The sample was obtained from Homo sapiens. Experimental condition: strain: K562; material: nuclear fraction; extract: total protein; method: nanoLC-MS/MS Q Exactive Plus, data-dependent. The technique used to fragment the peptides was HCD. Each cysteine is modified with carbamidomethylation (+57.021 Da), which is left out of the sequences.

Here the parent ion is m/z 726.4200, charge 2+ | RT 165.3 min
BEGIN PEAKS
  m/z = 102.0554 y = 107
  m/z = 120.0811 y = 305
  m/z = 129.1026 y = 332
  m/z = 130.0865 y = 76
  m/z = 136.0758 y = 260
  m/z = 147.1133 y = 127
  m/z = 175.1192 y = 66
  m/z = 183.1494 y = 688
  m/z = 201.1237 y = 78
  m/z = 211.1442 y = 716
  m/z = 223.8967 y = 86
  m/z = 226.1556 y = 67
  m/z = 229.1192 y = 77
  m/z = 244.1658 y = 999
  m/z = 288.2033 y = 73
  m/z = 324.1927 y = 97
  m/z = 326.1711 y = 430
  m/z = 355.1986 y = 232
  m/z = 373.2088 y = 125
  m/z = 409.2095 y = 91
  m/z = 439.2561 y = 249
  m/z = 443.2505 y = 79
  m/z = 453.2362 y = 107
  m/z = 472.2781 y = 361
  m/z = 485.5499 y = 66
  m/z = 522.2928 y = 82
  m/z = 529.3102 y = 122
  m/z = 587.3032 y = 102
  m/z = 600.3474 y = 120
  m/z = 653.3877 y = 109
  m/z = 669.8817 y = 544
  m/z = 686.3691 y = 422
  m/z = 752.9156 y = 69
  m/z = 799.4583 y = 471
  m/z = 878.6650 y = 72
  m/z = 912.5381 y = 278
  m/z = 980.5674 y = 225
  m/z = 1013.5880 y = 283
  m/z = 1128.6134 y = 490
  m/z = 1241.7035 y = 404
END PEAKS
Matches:
- LPLDTLLVDVEPK: 99%
Elemental formula: C67H114N14O21
Calculated monoisotopic mass: 1450.8283 Da
Share of listed intensity explained: 84%
Bond coverage: 12 of 12
Protein's organism: Homo sapiens
Measured neutral mass: 1450.825 Da
Residues whose order the peaks leave open: none
Fragment annotation: 102.0554 Imm-E, 129.1026 y1-H2O, 130.0865 y1-NH3, 147.1133 y1, 183.1494 a2, 201.1237 LD-CO internal, 211.1442 b2, 226.1556 y2-H2O, 229.1192 LD internal, 244.1658 y2, 326.1711 PLD internal, 355.1986 y3-H2O, 373.2088 y3, 439.2561 b4, 443.2505 LDTL internal, 472.2781 y4, 522.2928 b5-H2O, 587.3032 y5, 653.3877 b6, 669.8817 y12²⁺, 686.3691 y6, 799.4583 y7, 912.5381 y8, 980.5674 b9, 1013.5880 y9, 1128.6134 y10, 1241.7035 y11